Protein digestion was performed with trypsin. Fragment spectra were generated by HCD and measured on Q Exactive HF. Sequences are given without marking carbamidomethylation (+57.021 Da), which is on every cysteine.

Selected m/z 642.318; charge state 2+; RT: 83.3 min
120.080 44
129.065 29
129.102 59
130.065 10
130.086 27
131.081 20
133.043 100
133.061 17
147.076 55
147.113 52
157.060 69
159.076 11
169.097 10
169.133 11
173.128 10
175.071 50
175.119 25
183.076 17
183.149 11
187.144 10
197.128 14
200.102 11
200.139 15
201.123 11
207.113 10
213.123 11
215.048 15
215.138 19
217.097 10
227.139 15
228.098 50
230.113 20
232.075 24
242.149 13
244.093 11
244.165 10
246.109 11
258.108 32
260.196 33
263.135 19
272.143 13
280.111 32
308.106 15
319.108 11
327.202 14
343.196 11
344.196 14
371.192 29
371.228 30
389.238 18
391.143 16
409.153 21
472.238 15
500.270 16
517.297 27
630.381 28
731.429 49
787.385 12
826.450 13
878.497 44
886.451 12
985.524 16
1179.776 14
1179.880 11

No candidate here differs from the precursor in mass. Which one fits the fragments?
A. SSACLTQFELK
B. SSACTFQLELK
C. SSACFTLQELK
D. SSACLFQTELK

Answer: C, SSACFTLQELK. b and y ions matched in the spectrum: 6 for A, 7 for B, 9 for C and 6 for D.

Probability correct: 99%
Marked peaks: 120.080 [immonium F], 129.102 [y1-18], 130.086 [y1-17], 131.081 [internal SA-28], 133.043 [immonium C(cam)], 147.076 [a2], 147.113 [y1], 157.060 [b2-18], 159.076 [internal SA], 175.071 [b2], 187.144 [internal TL-28], 197.128 [internal TL-18], 215.138 [internal TL], 228.098 [b3-18], 230.113 [internal QE-28], 232.075 [internal AC], 242.149 [internal LQ], 246.109 [b3], 258.108 [internal QE], 260.196 [y2], 280.111 [internal CF-28], 308.106 [internal CF], 319.108 [internal SAC], 343.196 [internal TLQ], 371.192 [internal LQE], 371.228 [y3-18], 389.238 [y3], 391.143 [internal CFT-18], 409.153 [internal CFT], 472.238 [internal TLQE], 500.270 [y4-17], 517.297 [y4], 630.381 [y5], 731.429 [y6], 878.497 [y7]